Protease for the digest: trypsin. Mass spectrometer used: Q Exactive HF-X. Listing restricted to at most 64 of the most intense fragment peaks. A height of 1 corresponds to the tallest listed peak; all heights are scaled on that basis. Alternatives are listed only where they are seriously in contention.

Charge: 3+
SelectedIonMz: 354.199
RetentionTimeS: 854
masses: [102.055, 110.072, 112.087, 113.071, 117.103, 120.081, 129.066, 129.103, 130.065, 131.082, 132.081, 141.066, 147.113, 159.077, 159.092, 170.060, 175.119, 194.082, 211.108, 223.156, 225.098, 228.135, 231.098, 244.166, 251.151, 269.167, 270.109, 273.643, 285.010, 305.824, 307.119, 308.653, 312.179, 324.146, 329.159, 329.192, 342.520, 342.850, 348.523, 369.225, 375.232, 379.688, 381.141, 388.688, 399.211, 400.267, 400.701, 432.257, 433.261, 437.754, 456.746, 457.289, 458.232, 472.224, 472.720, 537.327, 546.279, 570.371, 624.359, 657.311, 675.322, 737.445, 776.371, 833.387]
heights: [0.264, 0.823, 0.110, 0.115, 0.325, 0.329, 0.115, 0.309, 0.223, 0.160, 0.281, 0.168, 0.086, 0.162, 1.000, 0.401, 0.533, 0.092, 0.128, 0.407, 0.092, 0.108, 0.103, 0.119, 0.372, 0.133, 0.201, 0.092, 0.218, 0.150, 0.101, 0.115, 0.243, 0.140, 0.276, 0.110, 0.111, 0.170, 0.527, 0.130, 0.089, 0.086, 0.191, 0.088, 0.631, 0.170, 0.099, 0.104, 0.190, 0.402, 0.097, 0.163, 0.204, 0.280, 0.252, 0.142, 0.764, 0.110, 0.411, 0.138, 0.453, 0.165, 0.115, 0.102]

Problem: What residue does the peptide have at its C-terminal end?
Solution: It is lysine (K).

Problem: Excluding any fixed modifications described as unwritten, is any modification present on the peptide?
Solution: Modifications to report: none.

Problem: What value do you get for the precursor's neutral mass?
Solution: By the relation M = (m/z − 1.00728) × 3, M is 1059.575 Da.

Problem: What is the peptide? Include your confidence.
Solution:
- WHLSHRPK [99%]

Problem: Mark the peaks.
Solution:
mz,ion
110.072,imm H
112.087,imm R-17
129.103,y1-18
147.113,y1
159.092,imm W
244.166,y2
269.167,y4(2+)
324.146,b2
348.523,prec-17(3+)
369.225,y6(2+)
400.267,y3
400.701,b6-17(2+)
437.754,y7(2+)
537.327,y4
624.359,y5
737.445,y6

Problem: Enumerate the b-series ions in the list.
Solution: b2.

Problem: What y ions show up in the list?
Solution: y1, y2, y3, y4, y5, y6 and y7.

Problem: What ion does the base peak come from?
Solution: The identity of the m/z 159.092 peak is imm W: the immonium ion of tryptophan.

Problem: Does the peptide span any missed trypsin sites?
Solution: The peptide contains none.